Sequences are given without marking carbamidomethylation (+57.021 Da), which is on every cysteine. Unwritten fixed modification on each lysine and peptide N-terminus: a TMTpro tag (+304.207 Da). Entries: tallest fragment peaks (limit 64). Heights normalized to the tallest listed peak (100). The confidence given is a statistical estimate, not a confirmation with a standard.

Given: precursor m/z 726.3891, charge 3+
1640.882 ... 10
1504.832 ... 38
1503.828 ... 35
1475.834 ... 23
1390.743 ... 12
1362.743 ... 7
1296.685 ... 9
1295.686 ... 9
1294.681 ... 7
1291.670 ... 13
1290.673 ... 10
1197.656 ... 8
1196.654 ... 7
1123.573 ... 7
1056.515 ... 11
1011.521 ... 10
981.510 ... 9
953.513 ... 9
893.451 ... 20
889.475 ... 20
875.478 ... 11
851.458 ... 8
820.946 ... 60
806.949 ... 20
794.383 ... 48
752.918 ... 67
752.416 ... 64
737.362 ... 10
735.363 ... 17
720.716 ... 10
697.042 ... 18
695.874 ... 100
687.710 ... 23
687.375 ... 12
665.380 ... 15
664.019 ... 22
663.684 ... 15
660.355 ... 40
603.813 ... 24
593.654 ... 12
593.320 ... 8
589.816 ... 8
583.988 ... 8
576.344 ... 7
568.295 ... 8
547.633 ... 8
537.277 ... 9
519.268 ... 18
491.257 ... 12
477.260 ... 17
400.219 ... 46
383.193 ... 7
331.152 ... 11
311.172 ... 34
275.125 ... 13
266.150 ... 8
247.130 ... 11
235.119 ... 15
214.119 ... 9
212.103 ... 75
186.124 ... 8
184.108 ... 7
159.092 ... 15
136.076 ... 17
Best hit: RDQNYPGAIAIHHPNVA (99%)
Calculated mass: 2176.1462 Da; Matched intensity: 67%; Bonds covered: 9 of 16; Taxon: Achromobacter lyticus; Termini: one end was not made by the enzyme
Peaks accounted for: 400.219 (y4); 537.277 (y5); 1196.654 (y12); 576.344 (b2); 981.510 (b5); 491.257 (b5(2+)); 568.295 (b7(2+)); 603.813 (b8(2+)); 660.355 (b9(2+)); 1390.743 (b10); 695.874 (b10(2+)); 1503.828 (b11); 752.416 (b11(2+)); 1640.882 (b12); 820.946 (b12(2+)); 889.475 (b13(2+)); 383.193 (y4-NH3); 687.375 (b3-NH3); 953.513 (a5); 1362.743 (a10); 1475.834 (a11); 720.716 (precursor-NH3(3+)); 184.108 (internal-PN-CO); 186.124 (internal-NV-CO); 212.103 (internal-PN); 214.119 (internal-NV); 235.119 (internal-HP); 247.130 (internal-HH-CO); 275.125 (internal-HH); 311.172 (internal-PNV); 136.076 (imm. Y); 752.918 (b11(2+) isotope); 1197.656 (y12 isotope); 1504.832 (b11 isotope)

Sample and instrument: Sampled organism(s): Mus musculus. Conditions of this sample: extract: streptavidin-enriched biotinylated proteins; fraction: fraction 6. Digestion enzyme: trypsin. Ions fragmented via HCD.